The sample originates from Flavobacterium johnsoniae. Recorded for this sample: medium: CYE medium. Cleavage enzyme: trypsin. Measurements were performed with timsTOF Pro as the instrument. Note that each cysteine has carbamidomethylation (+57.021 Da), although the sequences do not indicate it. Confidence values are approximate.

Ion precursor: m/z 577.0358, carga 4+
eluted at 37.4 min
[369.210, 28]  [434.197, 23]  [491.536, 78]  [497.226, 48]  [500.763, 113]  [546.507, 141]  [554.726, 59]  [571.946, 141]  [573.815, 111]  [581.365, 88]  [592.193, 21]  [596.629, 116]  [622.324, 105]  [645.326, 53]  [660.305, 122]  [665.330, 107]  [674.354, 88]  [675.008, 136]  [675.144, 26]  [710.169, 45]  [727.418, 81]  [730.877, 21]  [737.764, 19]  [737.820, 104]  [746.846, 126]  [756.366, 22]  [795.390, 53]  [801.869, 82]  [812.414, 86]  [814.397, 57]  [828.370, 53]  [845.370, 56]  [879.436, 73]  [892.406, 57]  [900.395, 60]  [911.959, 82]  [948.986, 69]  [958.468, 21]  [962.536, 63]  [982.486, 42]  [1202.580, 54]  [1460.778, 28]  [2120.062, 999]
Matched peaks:
y12++	674.354
y13	1460.778
y13++	730.877
y14++	812.414
y16++	911.959
y18+++	675.008
y19	2120.062
b8	845.370
b9	958.468
y9-NH3++	500.763
y11-NH3++	622.324
y12-H2O++	665.330
b8-NH3	828.370
internal PEAAQY	660.305
Peptide call: ANPEAAQYISDKEKDAELNAK (prob. 90%)
Mods: none
Monoisotopic mass: 2304.1234 Da
Share of listed intensity explained: 51%
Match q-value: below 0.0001
Taxon: Flavobacterium johnsoniae
Residues whose order the peaks leave open: A1-N2, E4-A5, A6-Q7, S10-K21